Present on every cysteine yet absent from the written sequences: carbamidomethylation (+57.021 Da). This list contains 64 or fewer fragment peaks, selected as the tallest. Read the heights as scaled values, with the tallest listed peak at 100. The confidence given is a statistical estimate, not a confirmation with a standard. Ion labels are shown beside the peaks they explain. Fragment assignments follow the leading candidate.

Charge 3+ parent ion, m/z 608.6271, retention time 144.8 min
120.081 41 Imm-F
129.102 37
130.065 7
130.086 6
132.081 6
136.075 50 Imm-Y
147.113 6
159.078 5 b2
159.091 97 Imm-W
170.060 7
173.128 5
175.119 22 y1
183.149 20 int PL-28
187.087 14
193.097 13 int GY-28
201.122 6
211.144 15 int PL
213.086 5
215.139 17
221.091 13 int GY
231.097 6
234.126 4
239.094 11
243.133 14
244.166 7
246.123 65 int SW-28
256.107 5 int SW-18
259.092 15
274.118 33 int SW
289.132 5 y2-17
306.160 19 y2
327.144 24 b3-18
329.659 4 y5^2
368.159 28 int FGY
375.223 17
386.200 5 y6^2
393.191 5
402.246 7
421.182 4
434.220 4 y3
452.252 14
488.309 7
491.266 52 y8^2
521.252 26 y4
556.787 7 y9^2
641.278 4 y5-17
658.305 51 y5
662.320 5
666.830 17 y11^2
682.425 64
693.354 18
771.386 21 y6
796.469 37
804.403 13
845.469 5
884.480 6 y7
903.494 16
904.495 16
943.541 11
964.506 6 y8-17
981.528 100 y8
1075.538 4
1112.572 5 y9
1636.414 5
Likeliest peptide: ASWFGYMPLIHSQMR (prob. 99%)
Mods: none | Monoisotopic mass: 1822.8647 Da | Error: -2.9 ppm | Source protein: Exostosin-1 (EXT1, Q16394) | Position in protein: 709-723 | Precursor neutral mass: 1822.859 Da | Residues the ladder does not order: A1-S2, W3-F4, G5-Y6

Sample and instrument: Organism of origin: Homo sapiens. Sample details: material: conditioned medium (secretome); treatment: hypoxia (1% oxygen); time: 24 h; medium: serum-free DMEM; method: SILAC (heavy R10/K8 and light R0/K0, mixed 1:1); silac mix: bone tropic heavy, parental light. The data were collected using HCD fragmentation.